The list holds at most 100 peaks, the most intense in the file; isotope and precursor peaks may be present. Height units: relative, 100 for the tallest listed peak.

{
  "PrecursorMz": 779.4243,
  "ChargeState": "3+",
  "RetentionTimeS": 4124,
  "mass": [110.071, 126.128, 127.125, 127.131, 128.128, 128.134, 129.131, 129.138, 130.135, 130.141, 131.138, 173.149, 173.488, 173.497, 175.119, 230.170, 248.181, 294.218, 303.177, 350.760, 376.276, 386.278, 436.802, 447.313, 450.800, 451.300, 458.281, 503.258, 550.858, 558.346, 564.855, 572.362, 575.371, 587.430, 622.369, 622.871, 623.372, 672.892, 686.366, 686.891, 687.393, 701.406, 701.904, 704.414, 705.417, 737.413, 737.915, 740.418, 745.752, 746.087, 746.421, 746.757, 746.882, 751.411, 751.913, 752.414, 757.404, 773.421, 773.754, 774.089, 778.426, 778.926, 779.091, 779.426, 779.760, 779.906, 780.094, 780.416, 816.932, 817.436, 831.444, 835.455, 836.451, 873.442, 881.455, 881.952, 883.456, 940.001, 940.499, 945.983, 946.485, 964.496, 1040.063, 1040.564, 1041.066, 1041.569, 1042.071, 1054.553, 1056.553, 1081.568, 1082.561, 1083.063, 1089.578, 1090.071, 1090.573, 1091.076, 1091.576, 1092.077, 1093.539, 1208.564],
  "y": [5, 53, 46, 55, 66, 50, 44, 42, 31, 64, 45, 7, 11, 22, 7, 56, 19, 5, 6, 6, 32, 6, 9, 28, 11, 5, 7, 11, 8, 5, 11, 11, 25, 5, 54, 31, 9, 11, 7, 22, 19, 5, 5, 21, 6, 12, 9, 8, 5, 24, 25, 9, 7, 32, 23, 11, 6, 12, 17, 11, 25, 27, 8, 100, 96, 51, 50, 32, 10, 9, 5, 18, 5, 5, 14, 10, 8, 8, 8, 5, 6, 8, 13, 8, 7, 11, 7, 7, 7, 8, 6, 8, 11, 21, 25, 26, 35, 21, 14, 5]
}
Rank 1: (+229.16)-K(+229.16)LAEK(+100.02)DEEMEQAK(+229.16)
How sure: high
Explained intensity: 66%; Cleavages seen: 12 of 12; Neutral mass: 2335.251 Da; Order not fixed by the main ion series: none
Explained peaks: 376.276 [y1], 447.313 [y2], 575.371 [y3], 704.414 [y4], 835.455 [y5], 964.496 [y6], 1093.539 [y7], 1208.564 [y8], 587.430 [b1], 294.218 [b1++], 350.760 [b2++], 386.278 [b3++], 450.800 [b4++], 564.855 [b5++], 622.369 [b6++], 686.891 [b7++], 751.411 [b8++], 816.932 [b9++], 881.455 [b10++], 558.346 [y3-NH3], 773.421 [parent-H2O+++], 779.426 [parent+++], 230.170 [cleaved tag], 126.128 [reporter ion], 127.125 [reporter ion], 127.131 [reporter ion], 128.128 [reporter ion], 128.134 [reporter ion], 129.131 [reporter ion], 129.138 [reporter ion], 130.135 [reporter ion], 130.141 [reporter ion], 131.138 [reporter ion], 451.300 [b4++ isotope], 622.871 [b6++ isotope], 623.372 [b6++ 2nd isotope], 687.393 [b7++ isotope], 705.417 [y4 isotope], 751.913 [b8++ isotope], 752.414 [b8++ 2nd isotope], 773.754 [parent-H2O+++ isotope], 774.089 [parent-H2O+++ 2nd isotope], 779.760 [parent+++ isotope], 780.094 [parent+++ 2nd isotope], 817.436 [b9++ isotope], 836.451 [y5 isotope], 881.952 [b10++ isotope]

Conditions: The sample was sourced from Sus scrofa domesticus. The sample: strain: Large White; material: myocardial tissue. Proteins were digested with trypsin. Instrument and fragmentation method: Orbitrap Fusion, HCD.